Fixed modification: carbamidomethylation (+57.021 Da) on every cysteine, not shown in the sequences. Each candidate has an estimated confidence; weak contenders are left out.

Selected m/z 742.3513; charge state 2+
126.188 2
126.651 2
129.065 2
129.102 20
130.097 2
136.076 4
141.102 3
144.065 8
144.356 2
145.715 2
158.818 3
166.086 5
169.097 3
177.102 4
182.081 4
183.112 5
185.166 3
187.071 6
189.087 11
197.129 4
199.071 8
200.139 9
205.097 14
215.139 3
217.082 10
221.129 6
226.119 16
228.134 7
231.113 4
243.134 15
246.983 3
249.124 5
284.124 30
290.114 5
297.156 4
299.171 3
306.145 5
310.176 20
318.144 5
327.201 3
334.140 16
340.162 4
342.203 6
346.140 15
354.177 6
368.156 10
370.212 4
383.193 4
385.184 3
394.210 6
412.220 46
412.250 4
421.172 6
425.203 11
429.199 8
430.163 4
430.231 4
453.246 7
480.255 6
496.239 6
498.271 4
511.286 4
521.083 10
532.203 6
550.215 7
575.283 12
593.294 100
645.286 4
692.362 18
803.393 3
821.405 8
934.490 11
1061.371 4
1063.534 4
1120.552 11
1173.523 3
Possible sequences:
  DTFGELEVPADKY [99%]
Formula: C67H98N14O24
Theoretical neutral mass: 1482.6878 Da
Error: +0.1 ppm
Backbone bonds with an ion: 11 of 12
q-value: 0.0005
Species: Caenorhabditis elegans
Neutral mass: 1482.688 Da
Order not shown by the fragments: D1-T2
Matched peaks:
- Y immonium, 136.076
- int PA-CO, 141.102
- int PA, 169.097
- int FG-CO, 177.102
- y1, 182.081
- int GE, 187.071
- a2, 189.087
- int VP, 197.129
- b2-H2O, 199.071
- int FG, 205.097
- int EL-CO, 215.139
- b2, 217.082
- int TF-CO, 221.129
- int TF-H2O, 231.113
- int EL, 243.134
- int TF, 249.124
- int PAD, 284.124
- int TFG, 306.145
- y2, 310.176
- int FGE, 334.140
- int LEV, 342.203
- b3-H2O, 346.140
- int VPAD, 383.193
- int PADK, 412.220
- b4, 421.172
- y3, 425.203
- int GELE, 429.199
- y4, 496.239
- b5-H2O, 532.203
- b5, 550.215
- y5-H2O, 575.283
- y5, 593.294
- b6-H2O, 645.286
- y6, 692.362
- y7-H2O, 803.393
- y7, 821.405
- y8, 934.490
- y9, 1063.534
- y10, 1120.552

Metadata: The biological source of the sample is Caenorhabditis elegans. The sample: strain: syp-4::ha(ie29); gfp::cosa-1(meIs8); genotype: HA-tagged SYP-4, GFP-tagged COSA-1; material: meiotic nuclei from germline; time: young adult (48 hours after L1); medium: peptone-enriched nematode growth medium with E. coli OP50; treatment: bait: anti-HA antibody (SYP-4::HA); extract: anti-HA immunoprecipitation, in-gel digestion. Protein digestion was performed with chymotrypsin.